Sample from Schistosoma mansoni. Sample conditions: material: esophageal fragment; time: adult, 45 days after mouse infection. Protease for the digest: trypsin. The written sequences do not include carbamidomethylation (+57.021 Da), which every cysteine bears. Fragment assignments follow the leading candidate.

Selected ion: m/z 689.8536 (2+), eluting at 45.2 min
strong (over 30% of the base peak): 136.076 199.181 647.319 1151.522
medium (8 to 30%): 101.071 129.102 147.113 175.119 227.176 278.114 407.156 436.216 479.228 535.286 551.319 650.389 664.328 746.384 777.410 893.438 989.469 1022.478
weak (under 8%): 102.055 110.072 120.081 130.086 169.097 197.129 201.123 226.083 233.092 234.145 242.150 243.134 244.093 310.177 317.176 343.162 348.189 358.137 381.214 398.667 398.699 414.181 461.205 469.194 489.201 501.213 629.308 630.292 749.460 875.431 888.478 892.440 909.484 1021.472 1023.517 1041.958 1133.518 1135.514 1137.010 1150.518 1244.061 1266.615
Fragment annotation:
y1	147.113
y2	234.145
y3	348.189
y4	479.228
y6	647.319
y7	746.384
y8	875.431
y9	989.469
b2	227.176
y1-H2O	129.102
y1-NH3	130.086
y6-H2O	629.308
y6-NH3	630.292
y10-NH3	1135.514
a2	199.181
internal-PA	169.097
internal-VP	197.129
internal-NE-H2O	226.083
internal-NE	244.093
internal-YN	278.114
internal-NEV	343.162
internal-YNE	407.156
internal-PAMN	414.181
internal-PAMNS	501.213
E immonium	102.055
Y immonium	136.076
Possible identities:
- LIYNEVPAMNSK | almost certain
PTMs: none
Precursor mass error: -2.6 ppm
Explained intensity: 61%
Bonds covered: 9 of 11
Species: Schistosoma mansoni
Observed mass: 1377.693 Da